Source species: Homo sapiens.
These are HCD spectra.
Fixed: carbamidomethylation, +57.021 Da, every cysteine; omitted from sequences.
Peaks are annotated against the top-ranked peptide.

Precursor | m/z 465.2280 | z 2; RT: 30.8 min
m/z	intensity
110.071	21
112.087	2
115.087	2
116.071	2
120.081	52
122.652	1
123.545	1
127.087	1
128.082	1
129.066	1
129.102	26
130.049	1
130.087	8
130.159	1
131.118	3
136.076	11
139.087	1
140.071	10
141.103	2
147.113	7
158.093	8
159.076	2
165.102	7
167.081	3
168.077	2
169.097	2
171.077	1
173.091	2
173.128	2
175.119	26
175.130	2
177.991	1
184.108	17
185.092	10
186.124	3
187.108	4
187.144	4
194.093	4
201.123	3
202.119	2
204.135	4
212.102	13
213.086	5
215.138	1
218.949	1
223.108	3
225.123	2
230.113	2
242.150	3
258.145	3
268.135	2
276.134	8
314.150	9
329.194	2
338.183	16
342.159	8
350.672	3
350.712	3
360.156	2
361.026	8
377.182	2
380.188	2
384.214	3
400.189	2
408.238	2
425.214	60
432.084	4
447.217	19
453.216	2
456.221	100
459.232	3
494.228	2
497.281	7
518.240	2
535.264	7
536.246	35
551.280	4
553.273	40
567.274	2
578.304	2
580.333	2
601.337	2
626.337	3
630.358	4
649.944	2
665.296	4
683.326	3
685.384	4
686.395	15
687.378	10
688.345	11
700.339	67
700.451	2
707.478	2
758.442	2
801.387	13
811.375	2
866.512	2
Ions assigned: 175.12: y(1) +R, 338.18: y(2) +Y, 425.21: y(3) +S, 553.27: y(4) +Q, 700.34: y(5) +F, 350.67: y(5)(2+), 801.39: y(6) +T, 230.11: b(2) +QT, 377.18: b(3) +F, 158.09: y(1)-NH3, 535.26: y(4)-H2O, 536.25: y(4)-NH3, 268.14: y(4)-H2O(2+), 342.16: y(5)-NH3(2+), 212.10: b(2)-H2O, 213.09: b(2)-NH3, 360.16: b(3)-NH3, 202.12: a(2), 456.22: p-H2O(2+), 276.13: internal-FQ, 112.09: immonium R-NH3, 120.08: immonium F, 136.08: immonium Y
Top hit: QTFQSYR [very strong]
Theoretical neutral mass: 928.4403 Da | Error: +1.3 ppm | Share of listed intensity explained: 60% | Protein match: Cilia- and flagella-associated protein 300 (CFAP300, Q9BRQ4) | Position in protein: 52-58 | Organism: Homo sapiens | Measured neutral mass: 928.441 Da